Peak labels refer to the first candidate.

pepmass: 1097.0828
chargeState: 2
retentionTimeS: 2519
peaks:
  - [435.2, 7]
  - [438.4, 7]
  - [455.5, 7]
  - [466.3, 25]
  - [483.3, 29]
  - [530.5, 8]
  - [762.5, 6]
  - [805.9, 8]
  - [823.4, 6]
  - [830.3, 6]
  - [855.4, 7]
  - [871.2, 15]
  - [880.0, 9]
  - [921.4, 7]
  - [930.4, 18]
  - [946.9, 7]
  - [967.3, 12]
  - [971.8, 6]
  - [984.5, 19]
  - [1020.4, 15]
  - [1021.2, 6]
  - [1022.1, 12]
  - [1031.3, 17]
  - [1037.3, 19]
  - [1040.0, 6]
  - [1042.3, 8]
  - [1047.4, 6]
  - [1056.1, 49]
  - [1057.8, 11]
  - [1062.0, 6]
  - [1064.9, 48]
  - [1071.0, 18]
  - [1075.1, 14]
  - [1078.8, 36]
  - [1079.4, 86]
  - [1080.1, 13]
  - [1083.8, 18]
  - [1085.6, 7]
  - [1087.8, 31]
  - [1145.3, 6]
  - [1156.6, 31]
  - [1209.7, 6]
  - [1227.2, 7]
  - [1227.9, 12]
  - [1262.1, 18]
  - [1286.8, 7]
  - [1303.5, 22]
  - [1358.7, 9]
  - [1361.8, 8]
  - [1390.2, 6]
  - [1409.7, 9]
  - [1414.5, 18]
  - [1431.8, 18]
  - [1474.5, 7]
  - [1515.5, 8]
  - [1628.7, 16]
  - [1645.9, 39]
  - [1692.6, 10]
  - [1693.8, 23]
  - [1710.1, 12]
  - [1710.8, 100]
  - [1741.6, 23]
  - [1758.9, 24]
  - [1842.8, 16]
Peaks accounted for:
y4	435.2
a4	455.5
b4-NH3	466.3
b4	483.3
y7	762.5
b15^2+	823.4
b8 or b16-H2O^2+	871.2
b16^2+	880.0
b9	984.5
y9-NH3	1020.4
b19^2+	1031.3
y9	1037.3
b10	1085.6
precursor-H2O^2+	1087.8
b11	1156.6
y11	1209.7
b12-NH3	1286.8
b12	1303.5
y13	1409.7
b13	1431.8
b15-NH3	1628.7
b15	1645.9
y16-NH3	1693.8
y16	1710.8
b16	1758.9
Best hit: QRVVPGM(+15.99)SLTAFQTLLTSNN
Assignment confidence: fairly high, 95%
Formula: C94H157N27O31S; Calculated mass: 2192.1260 Da; Precursor mass error: +11.4 ppm; Bonds covered: 10 of 19; From protein: Prophage P2a protein 59 extracellular polysaccharide deacetylase, lipid-anchored (lp_2397, F9UQT8); Precursor neutral mass: 2192.151 Da; Stretches of unproven order: Q1-V4, P5-M7, S8-L9, T14-L15, T17-N19

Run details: This one is from Lactiplantibacillus plantarum WCFS1. Sample conditions: strain: WCFS1; material: culture supernatant proteins; medium: chemically defined medium; extract: TCA precipitation, SDS-PAGE gel slices; genotype: lgt deletion mutant; fraction: gel slice 5. The proteins underwent trypsin digestion. The spectra come from LTQ Orbitrap, and fragmentation was by CID. Fragments were measured at unit resolution, so match them within 0.5 m/z.